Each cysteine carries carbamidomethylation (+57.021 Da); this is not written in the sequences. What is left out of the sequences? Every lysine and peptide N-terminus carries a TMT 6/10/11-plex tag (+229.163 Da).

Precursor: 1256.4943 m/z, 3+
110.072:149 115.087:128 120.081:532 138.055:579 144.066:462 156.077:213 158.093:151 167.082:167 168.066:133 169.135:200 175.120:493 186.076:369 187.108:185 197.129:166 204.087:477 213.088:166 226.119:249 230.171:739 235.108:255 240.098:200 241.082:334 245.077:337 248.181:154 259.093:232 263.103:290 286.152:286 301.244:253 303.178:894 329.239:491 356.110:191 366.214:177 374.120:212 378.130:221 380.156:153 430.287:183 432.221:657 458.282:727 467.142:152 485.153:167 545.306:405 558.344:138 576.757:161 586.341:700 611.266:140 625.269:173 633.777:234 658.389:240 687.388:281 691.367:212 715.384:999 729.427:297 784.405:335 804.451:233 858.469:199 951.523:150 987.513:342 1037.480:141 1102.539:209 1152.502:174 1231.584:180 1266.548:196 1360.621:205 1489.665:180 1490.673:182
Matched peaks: 175.120: y1 +R, 303.178: y2 +Q, 432.221: y3 +E, 545.306: y4 +I, 658.389: y5 +L, 729.427: y6 +A, 858.469: y7 +E, 987.513: y8 +E, 1102.539: y9 +D, 1231.584: y10 +E, 1360.621: y11 +E, 1489.665: y12 +E, 329.239: b1 +V, 458.282: b2 +E, 586.341: b3 +Q, 715.384: b4 +E, 158.093: y1-NH3, 286.152: y2-NH3, 784.405: b5-H3PO4, 301.244: a1, 430.287: a2, 558.344: a3, 687.388: a4, 235.108: int(DF-CO), 241.082: int(EE-H2O), 245.077: int(ED), 259.093: int(EE), 263.103: int(DF), 356.110: int(EED-H2O), 374.120: int(EED), 378.130: int(DFD), 120.081: imm F, 230.171: intact tag, 1490.673: y12 isotope
Candidates:
1) VEQES[+79.9663]S[+79.9663]S[+79.9663]DDNLEDFDVEEEDEEALIEQR, 99%
Modifications: phosphorylation on S5, phosphorylation on S6 and phosphorylation on S7; Formula: C142[13C]4H227N35[15N]O74P3; Theoretical neutral mass: 3766.4424 Da; Intensity explained: 66%; Bond coverage: 16 of 27; Protein: Serine/threonine-protein kinase PRP4 homolog (Prp4k, Q61136); Position in protein: 514-541; Protein's organism: Mus musculus; Stretches of unproven order: S5-V16

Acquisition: The sample was obtained from Mus musculus. Sample details: strain: C57BL/6J; material: pancreatic islets.